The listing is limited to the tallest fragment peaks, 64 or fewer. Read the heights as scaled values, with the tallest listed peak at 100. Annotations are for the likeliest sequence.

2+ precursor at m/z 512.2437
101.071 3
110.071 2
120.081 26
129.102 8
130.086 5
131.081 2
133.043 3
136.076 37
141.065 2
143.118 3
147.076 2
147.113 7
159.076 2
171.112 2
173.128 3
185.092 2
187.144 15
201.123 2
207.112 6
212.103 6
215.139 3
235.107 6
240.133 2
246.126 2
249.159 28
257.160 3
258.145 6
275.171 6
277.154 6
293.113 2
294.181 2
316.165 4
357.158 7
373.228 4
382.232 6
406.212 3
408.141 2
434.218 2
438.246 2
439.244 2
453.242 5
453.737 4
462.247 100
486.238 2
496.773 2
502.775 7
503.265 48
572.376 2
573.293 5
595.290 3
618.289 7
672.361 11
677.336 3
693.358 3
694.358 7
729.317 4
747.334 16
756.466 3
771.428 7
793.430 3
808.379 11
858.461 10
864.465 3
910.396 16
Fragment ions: y1+ +K (147.113), y2+ +Q (275.171), y3+ +M (406.212), y4+ +P (503.265), y6+ +ED (747.334), y7+ +Y (910.396), b2+ +IY (277.154), y1-H2O+ (129.102), y1-NH3+ (130.086), y2-H2O+ (257.160), y2-NH3+ (258.145), y4-NH3+ (486.238), y6-H2O+ (729.317), a2+ (249.159), internal PMQ (357.158), internal YED (408.141), immonium Q (101.071), immonium Y (136.076)
Top hit: IYEDPMQK
Probability correct: 99%
Also possible: none
Theoretical neutral mass: 1022.4743 Da
Explained intensity: 40%
Cleavages seen: 6 of 7
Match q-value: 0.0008
Protein: Protein piccolo (PCLO, Q9Y6V0)
Location: 1999-2006
Species: Homo sapiens
Neutral mass: 1022.473 Da
Termini: one end was not made by the enzyme

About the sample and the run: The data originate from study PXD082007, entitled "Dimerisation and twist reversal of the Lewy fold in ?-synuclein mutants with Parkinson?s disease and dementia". Origin (species): Homo sapiens. The sample: material: brain; extract: sarkosyl-insoluble fraction; method: label-free LC-MS/MS, Q Exactive Plus. Enzymatic digestion was performed using trypsin. The data were collected using HCD fragmentation.